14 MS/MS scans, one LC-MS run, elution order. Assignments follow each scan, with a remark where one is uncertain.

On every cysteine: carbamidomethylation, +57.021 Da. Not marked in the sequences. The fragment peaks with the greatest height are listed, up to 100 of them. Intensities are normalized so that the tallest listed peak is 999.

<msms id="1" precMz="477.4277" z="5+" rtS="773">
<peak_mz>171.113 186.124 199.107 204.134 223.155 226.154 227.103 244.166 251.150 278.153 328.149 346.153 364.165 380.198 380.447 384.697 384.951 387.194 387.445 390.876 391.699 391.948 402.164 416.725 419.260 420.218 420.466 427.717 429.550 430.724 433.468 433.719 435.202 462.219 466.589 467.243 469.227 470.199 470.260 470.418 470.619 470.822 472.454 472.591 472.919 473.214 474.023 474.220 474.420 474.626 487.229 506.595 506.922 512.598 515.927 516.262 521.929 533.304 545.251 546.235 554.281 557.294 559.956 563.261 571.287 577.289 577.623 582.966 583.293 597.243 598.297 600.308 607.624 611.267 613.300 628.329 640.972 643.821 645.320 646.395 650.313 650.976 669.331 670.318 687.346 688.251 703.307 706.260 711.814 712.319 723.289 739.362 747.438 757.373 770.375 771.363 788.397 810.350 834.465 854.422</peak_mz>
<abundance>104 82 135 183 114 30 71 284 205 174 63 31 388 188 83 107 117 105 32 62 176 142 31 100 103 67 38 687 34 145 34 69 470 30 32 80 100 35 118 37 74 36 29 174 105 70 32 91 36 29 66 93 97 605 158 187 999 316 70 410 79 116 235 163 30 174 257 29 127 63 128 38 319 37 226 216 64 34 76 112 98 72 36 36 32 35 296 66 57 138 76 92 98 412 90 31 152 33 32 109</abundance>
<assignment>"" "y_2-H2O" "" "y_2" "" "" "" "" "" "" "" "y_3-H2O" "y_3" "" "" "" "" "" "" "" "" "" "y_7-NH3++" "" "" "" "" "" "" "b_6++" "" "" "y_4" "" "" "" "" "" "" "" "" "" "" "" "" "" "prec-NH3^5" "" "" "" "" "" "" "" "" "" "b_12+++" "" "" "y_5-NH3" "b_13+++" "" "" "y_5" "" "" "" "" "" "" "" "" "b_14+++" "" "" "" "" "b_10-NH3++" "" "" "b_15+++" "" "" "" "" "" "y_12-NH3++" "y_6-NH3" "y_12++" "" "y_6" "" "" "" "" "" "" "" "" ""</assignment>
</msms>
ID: RHLRCHTGERPYPCQACGK
Reliability: high
Species: Homo sapiens

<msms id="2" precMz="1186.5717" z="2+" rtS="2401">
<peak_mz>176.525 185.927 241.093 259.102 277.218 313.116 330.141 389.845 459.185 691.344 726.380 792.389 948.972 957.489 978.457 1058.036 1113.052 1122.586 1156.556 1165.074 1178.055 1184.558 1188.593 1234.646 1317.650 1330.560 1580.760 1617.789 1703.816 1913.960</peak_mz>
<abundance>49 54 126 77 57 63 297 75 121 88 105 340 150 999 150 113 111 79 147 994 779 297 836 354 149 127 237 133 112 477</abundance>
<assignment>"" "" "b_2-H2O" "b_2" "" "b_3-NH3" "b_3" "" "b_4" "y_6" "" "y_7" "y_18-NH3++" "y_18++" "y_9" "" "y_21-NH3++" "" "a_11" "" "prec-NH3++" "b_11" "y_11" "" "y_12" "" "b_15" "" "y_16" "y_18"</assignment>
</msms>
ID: [Carbamyl]-SQAEPLSGNKEPLADTSSNQQK
Reliability: high
Species: Homo sapiens

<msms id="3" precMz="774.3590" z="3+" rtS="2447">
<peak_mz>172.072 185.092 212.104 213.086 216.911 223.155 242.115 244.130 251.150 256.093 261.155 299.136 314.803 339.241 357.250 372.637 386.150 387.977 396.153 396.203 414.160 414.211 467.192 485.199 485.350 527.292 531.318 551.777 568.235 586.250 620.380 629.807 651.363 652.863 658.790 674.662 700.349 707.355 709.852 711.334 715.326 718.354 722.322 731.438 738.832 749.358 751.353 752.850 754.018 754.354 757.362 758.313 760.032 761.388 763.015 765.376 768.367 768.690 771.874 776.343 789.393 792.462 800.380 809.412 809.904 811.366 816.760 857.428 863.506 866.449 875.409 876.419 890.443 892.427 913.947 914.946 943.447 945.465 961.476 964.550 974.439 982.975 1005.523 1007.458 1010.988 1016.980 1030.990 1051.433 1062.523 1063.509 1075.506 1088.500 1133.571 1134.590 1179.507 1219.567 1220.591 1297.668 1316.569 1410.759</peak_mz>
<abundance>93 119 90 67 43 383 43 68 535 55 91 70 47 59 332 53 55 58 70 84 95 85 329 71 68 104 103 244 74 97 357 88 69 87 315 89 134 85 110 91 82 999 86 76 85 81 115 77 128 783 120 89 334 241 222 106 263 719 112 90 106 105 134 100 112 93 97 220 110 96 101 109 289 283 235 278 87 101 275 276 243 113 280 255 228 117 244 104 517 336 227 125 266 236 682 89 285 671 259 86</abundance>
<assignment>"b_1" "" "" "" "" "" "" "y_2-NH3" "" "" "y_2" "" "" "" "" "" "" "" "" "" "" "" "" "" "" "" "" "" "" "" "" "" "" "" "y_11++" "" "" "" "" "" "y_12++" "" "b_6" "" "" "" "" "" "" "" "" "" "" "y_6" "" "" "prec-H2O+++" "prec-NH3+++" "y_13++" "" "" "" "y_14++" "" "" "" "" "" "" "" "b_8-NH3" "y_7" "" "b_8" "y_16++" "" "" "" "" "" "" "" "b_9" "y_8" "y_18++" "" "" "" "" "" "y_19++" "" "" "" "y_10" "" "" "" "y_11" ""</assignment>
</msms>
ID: [Carbamyl]-QEGHNLGLLHGDMDQSERNK
Reliability: very high
Species: Homo sapiens

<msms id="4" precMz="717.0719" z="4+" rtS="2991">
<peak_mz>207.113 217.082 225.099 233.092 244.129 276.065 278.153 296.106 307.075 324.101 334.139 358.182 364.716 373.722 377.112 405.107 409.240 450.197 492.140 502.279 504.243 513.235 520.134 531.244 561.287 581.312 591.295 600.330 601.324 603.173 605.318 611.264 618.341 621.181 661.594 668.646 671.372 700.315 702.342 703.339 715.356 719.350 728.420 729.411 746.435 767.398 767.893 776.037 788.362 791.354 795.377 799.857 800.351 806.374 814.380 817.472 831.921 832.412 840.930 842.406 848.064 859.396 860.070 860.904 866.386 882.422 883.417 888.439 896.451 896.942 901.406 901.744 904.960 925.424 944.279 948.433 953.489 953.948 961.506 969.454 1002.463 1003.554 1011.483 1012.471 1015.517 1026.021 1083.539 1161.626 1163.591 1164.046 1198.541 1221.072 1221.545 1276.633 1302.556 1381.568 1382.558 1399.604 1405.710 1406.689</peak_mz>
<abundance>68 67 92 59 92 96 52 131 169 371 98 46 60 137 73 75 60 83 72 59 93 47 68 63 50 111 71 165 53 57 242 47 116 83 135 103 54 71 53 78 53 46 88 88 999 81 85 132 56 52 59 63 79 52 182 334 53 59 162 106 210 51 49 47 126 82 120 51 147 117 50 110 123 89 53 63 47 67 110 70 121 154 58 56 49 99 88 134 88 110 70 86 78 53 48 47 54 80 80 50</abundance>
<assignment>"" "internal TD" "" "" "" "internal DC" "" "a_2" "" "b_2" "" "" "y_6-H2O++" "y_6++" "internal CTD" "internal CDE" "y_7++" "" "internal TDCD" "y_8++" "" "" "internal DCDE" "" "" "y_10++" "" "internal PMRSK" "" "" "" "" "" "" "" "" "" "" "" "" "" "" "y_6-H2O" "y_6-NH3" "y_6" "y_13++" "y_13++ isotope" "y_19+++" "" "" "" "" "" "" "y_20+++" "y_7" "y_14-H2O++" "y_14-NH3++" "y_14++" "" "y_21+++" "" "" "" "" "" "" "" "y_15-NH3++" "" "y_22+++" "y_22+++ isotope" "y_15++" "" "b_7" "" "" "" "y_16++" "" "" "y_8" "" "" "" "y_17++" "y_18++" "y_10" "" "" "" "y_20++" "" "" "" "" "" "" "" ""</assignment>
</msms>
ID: YCTDCDEIQFKEDGTWAPMRSKK
Reliability: very high
Species: Homo sapiens

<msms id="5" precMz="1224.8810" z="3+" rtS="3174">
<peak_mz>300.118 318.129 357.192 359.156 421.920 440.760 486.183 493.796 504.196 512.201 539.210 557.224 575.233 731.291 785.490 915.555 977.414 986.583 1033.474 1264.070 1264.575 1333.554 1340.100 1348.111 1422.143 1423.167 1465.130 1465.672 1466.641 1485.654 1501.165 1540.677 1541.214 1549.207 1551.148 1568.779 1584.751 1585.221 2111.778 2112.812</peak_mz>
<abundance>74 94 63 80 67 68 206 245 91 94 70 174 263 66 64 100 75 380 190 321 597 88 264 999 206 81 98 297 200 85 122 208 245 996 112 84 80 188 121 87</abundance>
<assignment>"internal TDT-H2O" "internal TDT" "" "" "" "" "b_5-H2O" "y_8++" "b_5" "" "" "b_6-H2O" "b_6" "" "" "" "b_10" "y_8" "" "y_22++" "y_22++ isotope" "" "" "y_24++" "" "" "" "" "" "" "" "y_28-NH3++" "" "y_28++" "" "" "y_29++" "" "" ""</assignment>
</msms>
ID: ADTDTAPASFPAPGCCENCGISFSGDGTQRQRLK at M+1
Reliability: low

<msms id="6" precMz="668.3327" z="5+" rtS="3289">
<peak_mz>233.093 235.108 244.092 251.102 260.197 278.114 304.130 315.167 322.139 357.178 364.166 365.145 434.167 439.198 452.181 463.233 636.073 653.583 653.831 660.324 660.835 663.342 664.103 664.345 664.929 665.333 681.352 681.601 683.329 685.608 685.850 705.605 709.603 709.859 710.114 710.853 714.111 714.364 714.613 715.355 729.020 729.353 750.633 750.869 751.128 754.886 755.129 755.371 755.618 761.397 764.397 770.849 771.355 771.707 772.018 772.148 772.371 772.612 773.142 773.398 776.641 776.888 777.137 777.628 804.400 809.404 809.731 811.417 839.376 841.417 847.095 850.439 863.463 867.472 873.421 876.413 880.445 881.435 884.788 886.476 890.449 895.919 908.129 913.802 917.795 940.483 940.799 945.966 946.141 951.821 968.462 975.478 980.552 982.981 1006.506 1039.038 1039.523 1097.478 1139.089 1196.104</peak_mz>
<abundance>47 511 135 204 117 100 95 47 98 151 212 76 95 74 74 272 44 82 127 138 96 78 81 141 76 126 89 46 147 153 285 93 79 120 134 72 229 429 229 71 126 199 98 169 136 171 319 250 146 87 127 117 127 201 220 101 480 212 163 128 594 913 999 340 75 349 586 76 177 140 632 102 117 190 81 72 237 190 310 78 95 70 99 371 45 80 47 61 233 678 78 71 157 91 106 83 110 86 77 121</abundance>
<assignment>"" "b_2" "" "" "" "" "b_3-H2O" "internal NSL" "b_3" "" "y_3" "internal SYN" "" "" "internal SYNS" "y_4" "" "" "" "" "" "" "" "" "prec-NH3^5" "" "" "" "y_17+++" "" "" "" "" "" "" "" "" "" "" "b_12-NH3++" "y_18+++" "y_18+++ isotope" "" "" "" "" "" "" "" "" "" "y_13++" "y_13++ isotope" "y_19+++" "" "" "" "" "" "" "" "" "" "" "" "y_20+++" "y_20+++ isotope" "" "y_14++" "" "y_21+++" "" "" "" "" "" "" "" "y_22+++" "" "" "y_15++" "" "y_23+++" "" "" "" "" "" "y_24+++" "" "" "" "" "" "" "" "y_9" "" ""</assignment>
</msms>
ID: SFSYNSLLLQHRTIHTGERPYVCDVCGK
Reliability: very high
Species: Homo sapiens

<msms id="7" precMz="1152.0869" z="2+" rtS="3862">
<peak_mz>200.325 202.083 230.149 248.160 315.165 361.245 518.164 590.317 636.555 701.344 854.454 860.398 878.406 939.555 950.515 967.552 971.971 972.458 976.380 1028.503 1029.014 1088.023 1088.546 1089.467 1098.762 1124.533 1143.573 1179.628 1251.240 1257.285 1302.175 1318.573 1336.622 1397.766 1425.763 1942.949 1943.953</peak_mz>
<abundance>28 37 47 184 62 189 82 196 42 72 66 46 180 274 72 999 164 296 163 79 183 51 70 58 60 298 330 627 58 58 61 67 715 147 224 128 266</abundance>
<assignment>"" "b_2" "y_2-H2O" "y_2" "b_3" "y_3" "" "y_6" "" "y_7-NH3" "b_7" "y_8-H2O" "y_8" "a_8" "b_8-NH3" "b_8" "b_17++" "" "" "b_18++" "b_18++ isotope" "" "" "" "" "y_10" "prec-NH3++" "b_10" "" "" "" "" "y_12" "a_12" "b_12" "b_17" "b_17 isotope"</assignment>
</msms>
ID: NSIFHRVIPDFVCQGGDITK
Reliability: high
Species: Homo sapiens

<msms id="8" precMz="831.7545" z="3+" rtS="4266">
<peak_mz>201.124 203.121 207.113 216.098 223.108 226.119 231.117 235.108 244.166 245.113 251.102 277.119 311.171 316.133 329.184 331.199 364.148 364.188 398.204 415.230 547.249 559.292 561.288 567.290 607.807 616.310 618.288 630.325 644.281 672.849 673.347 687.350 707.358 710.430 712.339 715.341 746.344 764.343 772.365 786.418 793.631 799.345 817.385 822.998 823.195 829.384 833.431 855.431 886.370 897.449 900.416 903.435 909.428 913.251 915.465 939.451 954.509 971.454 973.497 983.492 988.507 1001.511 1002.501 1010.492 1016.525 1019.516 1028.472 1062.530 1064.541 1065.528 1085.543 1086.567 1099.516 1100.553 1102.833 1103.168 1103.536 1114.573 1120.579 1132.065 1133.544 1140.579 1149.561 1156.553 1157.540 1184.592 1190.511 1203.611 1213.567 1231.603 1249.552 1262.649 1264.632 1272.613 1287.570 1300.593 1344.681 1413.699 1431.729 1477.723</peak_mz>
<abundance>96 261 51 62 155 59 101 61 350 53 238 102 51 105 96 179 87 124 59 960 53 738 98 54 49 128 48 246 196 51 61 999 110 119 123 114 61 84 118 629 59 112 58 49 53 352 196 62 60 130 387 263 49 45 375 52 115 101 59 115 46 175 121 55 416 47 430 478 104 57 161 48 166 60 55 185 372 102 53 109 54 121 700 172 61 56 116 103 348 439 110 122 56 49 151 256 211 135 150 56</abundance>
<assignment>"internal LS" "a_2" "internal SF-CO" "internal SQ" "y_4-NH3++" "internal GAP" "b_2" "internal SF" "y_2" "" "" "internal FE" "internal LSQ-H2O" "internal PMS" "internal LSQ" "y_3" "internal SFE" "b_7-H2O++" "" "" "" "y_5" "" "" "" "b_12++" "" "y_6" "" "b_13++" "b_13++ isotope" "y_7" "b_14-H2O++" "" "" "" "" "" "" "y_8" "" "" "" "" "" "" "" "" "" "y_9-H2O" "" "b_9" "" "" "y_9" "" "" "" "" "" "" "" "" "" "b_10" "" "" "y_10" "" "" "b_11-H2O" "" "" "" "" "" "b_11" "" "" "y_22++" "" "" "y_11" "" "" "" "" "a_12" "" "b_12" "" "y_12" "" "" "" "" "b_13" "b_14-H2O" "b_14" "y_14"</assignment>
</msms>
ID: MVSVDRGSALSQLSFEVGAPMSPK
Reliability: very high
Species: Homo sapiens

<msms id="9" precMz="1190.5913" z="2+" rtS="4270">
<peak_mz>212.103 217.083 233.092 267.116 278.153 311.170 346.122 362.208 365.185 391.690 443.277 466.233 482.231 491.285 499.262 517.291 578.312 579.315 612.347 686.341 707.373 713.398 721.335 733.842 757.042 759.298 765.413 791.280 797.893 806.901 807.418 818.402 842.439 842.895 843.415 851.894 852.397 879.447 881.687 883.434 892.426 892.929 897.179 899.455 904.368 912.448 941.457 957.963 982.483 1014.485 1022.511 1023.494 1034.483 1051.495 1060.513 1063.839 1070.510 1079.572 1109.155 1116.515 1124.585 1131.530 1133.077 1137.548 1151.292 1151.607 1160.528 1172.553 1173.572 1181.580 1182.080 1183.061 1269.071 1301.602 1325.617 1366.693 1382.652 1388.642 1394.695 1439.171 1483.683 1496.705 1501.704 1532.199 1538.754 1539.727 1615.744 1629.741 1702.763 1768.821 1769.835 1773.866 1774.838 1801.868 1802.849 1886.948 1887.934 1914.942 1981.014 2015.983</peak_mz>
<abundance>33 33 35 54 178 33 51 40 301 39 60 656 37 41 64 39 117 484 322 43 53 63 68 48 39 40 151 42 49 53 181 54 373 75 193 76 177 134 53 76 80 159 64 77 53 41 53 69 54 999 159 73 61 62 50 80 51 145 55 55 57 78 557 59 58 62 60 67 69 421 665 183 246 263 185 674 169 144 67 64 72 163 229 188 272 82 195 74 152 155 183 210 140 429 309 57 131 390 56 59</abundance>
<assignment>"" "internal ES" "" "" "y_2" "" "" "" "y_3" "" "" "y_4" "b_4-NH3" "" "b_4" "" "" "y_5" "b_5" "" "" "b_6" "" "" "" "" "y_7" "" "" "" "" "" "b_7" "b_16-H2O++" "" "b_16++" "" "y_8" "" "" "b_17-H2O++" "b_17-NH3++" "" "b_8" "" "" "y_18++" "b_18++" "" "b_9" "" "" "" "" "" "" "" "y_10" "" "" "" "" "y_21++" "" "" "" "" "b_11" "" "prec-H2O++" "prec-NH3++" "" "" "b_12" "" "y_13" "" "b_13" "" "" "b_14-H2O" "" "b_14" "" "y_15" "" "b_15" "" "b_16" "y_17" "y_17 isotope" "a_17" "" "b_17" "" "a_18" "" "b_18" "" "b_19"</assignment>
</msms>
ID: DRNIITEGN[Deamidated]GTESLNSVITSMK
Reliability: very high
Species: Homo sapiens

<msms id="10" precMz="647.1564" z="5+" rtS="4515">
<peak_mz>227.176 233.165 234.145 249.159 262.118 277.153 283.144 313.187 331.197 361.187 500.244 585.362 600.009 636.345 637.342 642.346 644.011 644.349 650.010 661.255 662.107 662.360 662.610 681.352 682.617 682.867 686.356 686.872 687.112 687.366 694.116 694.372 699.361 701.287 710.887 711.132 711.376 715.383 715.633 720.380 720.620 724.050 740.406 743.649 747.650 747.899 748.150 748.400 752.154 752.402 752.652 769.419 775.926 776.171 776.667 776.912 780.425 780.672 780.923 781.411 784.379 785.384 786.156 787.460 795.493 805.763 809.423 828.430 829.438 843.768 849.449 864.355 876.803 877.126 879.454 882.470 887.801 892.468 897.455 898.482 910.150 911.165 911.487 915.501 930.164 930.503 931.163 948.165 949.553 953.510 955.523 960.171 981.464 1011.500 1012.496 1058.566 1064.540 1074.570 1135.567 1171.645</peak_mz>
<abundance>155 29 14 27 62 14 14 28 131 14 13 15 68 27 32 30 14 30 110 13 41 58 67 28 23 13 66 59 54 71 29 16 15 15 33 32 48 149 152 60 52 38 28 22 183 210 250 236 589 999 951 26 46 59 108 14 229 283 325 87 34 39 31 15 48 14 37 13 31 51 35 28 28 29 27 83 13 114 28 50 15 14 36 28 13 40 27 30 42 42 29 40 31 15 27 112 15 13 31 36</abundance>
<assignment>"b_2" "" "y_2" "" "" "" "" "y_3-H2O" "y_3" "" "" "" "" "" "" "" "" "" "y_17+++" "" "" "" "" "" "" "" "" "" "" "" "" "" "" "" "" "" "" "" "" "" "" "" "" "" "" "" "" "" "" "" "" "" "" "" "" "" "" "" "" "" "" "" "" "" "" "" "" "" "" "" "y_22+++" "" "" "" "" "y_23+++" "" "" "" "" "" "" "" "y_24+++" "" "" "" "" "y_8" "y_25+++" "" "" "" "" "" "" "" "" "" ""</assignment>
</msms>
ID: ILFNVVLEAREPGSGRRLCDLFMVKPSK
Reliability: high
Species: Homo sapiens

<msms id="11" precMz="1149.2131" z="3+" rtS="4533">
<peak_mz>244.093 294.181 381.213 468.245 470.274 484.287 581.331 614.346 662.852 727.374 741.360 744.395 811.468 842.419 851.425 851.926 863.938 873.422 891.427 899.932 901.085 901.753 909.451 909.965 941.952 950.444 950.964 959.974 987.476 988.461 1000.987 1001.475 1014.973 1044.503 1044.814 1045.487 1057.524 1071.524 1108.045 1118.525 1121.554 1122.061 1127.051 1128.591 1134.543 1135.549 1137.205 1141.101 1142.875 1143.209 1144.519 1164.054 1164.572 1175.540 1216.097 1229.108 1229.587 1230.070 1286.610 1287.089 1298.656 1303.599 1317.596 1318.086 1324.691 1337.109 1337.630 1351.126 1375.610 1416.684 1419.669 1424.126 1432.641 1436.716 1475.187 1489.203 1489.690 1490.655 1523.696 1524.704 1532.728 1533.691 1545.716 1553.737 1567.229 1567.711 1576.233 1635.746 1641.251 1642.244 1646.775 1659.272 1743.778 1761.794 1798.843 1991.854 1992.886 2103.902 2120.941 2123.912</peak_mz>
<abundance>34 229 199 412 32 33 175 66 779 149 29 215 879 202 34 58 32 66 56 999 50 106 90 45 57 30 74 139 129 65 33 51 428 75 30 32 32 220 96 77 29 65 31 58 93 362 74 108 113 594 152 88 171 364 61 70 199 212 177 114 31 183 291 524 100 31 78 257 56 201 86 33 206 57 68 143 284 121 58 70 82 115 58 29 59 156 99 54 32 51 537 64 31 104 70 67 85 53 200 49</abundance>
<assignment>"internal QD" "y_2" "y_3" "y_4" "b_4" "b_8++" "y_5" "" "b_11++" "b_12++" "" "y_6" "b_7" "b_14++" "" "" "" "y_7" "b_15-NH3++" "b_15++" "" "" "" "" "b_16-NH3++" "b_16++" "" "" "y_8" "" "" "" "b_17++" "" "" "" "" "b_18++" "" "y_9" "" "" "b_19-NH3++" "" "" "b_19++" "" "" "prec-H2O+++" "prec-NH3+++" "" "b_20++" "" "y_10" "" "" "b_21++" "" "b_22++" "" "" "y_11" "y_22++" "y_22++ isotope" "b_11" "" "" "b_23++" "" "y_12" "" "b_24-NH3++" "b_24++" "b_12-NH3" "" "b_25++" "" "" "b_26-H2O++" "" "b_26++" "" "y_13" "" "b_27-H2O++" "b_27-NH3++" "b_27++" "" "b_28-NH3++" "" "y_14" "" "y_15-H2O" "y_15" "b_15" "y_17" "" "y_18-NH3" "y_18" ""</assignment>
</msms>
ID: AIERLLDRNQDETEDTELQGMNEYLSSFK at M+1
Reliability: high
Species: Homo sapiens

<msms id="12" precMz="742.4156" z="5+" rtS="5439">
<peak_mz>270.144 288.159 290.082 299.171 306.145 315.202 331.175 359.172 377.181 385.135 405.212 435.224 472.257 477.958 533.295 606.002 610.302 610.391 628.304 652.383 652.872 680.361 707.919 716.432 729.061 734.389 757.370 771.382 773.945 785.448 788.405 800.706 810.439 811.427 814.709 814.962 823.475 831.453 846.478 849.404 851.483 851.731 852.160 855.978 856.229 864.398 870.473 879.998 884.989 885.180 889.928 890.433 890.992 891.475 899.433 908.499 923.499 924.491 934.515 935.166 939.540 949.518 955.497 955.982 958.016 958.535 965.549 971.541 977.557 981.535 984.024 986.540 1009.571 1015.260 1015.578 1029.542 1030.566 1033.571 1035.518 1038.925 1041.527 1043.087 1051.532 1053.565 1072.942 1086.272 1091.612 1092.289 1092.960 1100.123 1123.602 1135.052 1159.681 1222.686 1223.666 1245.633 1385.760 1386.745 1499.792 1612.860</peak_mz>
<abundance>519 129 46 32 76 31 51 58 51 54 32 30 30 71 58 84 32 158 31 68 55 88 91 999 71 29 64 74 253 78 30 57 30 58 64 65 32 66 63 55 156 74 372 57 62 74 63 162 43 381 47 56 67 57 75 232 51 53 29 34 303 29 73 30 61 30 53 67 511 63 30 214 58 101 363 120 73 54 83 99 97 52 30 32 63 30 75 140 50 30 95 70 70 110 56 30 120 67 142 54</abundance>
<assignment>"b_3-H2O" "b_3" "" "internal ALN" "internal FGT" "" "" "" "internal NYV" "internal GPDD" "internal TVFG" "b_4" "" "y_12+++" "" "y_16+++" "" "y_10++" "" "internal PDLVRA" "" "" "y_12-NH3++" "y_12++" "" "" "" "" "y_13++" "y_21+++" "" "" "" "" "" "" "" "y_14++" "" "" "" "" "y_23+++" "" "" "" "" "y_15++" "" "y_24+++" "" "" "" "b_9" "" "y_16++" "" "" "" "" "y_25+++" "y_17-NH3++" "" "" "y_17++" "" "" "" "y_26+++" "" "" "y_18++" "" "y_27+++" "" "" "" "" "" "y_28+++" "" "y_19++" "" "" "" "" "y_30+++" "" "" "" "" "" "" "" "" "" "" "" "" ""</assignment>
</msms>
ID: STVFGTALNYVSLRILGVGPDDPDLVRARNILHK at M+1
Reliability: high
Species: Homo sapiens

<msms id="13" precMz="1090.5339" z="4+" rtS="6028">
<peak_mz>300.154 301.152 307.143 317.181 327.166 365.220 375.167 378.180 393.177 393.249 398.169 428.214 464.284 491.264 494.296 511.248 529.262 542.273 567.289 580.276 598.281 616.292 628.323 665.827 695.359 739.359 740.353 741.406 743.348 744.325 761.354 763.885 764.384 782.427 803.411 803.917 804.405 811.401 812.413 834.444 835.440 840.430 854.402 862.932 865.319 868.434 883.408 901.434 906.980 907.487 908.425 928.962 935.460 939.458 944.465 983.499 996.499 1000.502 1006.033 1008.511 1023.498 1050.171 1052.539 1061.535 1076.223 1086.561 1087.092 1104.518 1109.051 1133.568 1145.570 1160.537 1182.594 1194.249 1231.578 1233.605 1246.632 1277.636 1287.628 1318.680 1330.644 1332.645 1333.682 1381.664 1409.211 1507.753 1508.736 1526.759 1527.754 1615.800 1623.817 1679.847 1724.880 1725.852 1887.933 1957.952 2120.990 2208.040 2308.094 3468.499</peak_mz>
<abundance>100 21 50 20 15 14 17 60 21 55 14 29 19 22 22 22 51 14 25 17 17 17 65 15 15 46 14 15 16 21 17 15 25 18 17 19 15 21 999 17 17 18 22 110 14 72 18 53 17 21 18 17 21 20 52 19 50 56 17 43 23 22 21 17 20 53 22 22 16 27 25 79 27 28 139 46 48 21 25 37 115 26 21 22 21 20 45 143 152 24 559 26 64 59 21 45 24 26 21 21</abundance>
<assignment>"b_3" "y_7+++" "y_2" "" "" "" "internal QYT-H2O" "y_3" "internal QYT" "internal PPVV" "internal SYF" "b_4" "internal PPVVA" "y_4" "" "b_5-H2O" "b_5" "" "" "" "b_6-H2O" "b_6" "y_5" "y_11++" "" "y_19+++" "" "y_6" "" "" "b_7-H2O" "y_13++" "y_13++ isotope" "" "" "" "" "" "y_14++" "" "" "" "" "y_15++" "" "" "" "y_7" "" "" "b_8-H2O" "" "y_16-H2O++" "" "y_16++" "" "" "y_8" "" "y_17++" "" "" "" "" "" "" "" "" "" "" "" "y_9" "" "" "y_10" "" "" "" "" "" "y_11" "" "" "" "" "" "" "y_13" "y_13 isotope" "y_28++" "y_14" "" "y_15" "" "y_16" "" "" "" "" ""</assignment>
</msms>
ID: DLAQTSYFMATNSLHLTTFSLQYTPPVVACVCIHLACK at M+1
Reliability: moderate
Competing matches: DLAQTSYFMATNSLHLTTFSLQ[Deamidated]YTPPVVACVCIHLACK - very low; DLAQTSYFMATN[Deamidated]SLHLTTFSLQYTPPVVACVCIHLACK - very low
Species: Homo sapiens

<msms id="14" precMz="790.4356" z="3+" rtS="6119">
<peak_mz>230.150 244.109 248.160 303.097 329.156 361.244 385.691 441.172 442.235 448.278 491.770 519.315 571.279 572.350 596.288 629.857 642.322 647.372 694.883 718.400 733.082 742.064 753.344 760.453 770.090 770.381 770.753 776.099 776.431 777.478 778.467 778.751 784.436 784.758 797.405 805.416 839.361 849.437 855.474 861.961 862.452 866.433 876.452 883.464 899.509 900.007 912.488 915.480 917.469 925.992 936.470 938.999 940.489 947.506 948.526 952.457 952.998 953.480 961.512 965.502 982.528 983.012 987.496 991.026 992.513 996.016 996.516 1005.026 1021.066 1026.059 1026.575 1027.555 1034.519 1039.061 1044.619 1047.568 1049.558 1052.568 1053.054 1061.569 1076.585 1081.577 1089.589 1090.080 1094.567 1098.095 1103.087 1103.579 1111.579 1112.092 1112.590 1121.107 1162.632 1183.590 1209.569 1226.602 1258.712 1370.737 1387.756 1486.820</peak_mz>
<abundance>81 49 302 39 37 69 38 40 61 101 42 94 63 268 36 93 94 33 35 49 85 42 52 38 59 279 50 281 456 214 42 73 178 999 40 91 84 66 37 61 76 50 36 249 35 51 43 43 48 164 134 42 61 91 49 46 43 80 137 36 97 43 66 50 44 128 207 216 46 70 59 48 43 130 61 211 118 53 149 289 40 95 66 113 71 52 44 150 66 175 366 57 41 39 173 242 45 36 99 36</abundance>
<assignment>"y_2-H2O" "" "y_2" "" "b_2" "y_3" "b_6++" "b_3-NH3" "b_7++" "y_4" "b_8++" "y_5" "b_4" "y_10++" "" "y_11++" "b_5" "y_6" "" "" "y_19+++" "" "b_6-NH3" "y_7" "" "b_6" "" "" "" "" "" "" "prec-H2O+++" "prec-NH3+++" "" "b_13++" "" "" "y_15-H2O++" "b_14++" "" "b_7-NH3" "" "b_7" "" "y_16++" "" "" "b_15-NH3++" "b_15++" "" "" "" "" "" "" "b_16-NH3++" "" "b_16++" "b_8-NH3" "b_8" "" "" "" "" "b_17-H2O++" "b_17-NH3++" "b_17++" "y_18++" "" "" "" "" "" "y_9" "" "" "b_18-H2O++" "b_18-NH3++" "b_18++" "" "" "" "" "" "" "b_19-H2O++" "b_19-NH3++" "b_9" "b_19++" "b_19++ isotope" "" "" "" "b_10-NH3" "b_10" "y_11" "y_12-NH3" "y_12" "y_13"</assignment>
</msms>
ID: [Carbamyl]-EREIAQLVEDVQRLQASLTK
Reliability: very high
Species: Homo sapiens

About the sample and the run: Sampled organism(s): Homo sapiens. Experimental condition: strain: U2OS; treatment: hydroxyurea; time: 24 h; extract: His10-SUMO-2 conjugate purification (denaturing). The sample was digested using trypsin. Fragmentation = HCD.